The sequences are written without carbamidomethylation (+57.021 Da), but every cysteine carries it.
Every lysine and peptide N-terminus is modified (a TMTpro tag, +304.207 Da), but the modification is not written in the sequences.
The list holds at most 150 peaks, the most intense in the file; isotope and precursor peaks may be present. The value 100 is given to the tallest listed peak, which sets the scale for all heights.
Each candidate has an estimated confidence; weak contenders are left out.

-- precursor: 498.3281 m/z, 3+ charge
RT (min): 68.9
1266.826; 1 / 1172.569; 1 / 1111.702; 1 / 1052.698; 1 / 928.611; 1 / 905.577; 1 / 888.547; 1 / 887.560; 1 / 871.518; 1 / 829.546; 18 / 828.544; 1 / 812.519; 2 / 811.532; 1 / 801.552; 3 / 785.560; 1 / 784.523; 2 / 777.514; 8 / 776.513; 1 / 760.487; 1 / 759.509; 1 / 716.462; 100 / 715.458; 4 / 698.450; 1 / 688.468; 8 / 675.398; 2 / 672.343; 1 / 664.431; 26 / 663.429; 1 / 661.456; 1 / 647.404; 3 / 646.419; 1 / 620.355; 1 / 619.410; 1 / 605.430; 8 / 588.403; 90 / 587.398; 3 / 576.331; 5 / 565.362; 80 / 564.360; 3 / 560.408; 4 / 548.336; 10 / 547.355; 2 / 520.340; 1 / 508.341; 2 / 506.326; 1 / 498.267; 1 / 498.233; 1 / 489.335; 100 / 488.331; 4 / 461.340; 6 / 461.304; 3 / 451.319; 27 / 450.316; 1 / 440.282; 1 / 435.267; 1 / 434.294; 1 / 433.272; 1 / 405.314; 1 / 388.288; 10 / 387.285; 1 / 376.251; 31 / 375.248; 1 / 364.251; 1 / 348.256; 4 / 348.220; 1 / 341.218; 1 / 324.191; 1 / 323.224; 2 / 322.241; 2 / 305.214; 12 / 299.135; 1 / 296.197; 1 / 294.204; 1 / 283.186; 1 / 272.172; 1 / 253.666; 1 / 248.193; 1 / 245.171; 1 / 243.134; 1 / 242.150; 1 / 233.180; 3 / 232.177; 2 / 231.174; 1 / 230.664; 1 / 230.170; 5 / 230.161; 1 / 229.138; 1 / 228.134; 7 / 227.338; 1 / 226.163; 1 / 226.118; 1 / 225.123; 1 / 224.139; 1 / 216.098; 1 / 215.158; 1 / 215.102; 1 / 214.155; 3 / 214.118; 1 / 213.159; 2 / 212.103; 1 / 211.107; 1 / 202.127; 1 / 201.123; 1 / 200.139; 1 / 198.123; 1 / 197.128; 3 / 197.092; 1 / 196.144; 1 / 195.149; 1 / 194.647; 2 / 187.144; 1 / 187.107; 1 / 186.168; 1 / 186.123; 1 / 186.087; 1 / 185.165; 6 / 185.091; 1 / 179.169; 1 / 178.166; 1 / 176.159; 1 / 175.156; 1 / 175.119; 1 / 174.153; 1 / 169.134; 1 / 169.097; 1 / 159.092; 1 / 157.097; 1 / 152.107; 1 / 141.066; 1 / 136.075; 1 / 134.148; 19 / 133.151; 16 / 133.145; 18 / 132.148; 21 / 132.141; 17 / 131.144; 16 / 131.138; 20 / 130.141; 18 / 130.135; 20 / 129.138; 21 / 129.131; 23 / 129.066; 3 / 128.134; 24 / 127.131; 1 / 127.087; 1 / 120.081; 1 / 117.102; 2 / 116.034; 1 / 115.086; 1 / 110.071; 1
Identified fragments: 451.319: y1 +K; 226.163: y1^2; 565.362: y2 +N; 283.186: y2^2; 664.431: y3 +V; 777.514: y4 +L; 905.577: y5 +Q; 376.251: b1 +A; 489.335: b2 +I; 588.403: b3 +V; 716.462: b4 +Q; 829.546: b5 +L; 928.611: b6 +V; 434.294: y1-17; 547.355: y2-18; 548.336: y2-17; 646.419: y3-18; 647.404: y3-17; 759.509: y4-18; 760.487: y4-17; 888.547: y5-17; 698.450: b4-18; 811.532: b5-18; 812.519: b5-17; 348.256: a1; 461.340: a2; 560.408: a3; 688.468: a4; 801.552: a5; 185.165: int IV-28; 186.123: int VN-28; 200.139: int VQ-28; 213.159: int IV; 214.118: int VN; 214.155: int QL-28; 228.134: int VQ; 242.150: int QL; 341.218: int IVQ; 305.214: intact tag; 127.131: reporter; 128.134: reporter; 129.131: reporter; 129.138: reporter; 130.135: reporter; 130.141: reporter; 131.138: reporter; 131.144: reporter; 132.141: reporter; 132.148: reporter; 133.145: reporter; 133.151: reporter; 134.148: reporter; 186.168: int IV-28 isotope; 215.158: int QL-28 isotope; 229.138: int VQ isotope
Likeliest peptide: AIVQLVNK
Reliability: secure
Mods: only the fixed ones
Formula: C56[13C]14H123N13[15N]4O17
Mass error: -0.6 ppm
Bond coverage: 7 of 7
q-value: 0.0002
Protein: Platelet-activating factor acetylhydrolase IB subunit alpha1 (Pafah1b3, O35263)
Species: Rattus norvegicus
Measured neutral mass: 1491.962 Da
Stretches of unproven order: none

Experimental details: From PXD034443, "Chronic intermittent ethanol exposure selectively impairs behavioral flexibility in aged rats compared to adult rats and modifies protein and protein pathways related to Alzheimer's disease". Sample organism: Rattus norvegicus. Sample details: material: hippocampus; time: aged (70 weeks old at start); tmt mix: ethanol gavage and water gavage rats; fraction: 20. Cleaved with trypsin. The data come from Q Exactive HF.